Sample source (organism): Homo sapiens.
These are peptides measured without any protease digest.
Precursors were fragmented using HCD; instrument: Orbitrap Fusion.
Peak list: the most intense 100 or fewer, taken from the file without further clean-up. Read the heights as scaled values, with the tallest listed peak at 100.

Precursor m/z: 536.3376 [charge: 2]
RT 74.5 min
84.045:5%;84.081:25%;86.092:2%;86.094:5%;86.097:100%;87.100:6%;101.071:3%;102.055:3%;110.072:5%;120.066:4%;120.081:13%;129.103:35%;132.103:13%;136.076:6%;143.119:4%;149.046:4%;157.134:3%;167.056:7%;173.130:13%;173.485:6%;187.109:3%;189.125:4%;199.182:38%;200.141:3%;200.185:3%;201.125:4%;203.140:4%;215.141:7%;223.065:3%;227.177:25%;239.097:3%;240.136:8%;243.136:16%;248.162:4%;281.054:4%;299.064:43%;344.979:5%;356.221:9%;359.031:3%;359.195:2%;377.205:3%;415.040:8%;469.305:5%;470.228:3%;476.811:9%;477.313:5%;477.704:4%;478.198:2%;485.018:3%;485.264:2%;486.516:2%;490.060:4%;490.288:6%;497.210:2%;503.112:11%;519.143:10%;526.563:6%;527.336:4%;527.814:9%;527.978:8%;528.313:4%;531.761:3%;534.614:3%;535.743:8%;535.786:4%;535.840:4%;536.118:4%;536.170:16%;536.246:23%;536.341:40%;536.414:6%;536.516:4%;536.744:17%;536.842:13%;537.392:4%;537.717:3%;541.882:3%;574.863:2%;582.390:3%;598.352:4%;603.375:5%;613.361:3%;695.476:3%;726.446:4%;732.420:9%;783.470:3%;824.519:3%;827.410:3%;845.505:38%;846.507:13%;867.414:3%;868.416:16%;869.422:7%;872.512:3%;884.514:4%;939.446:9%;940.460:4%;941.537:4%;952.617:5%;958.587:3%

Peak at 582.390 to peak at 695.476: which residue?
The step is 113.086; leucine or isoleucine (L/I) has residue mass 113.084 and matches it.

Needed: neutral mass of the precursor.
1070.661 Da, i.e. (m/z − 1.00728) × 2.

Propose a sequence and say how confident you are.
1. IIIEIIEKT (confidence 0.99)

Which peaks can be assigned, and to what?
84.045: immonium E-H2O, 84.081: immonium K-NH3, 86.097: immonium L/I, 87.100: immonium L/I isotope, 102.055: y(1)-H2O, 120.066: y(1), 199.182: a(2), 200.185: a(2) isotope, 215.141: internal-IE-CO, 227.177: b(2), 243.136: internal-IE, 248.162: y(2), 356.221: internal-IIE, 359.195: y(3)-H2O, 377.205: y(3), 469.305: b(4), 476.811: b(8)++, 477.313: b(8)++ isotope, 485.264: internal-EIIE, 490.288: y(4), 527.336: prec-H2O++, 536.341: prec++, 582.390: b(5), 603.375: y(5), 695.476: b(6), 732.420: y(6), 824.519: b(7), 845.505: y(7), 846.507: y(7) isotope, 952.617: b(8), 958.587: y(8)
Further peaks fit a co-eluting peptide: KLLEELGTGL/2 at m/z 536.82, with 132.103: y(1), 189.125: y(2), 613.361: b(5), 726.446: b(6), 783.470: b(7), 884.514: b(8), 941.537: b(9)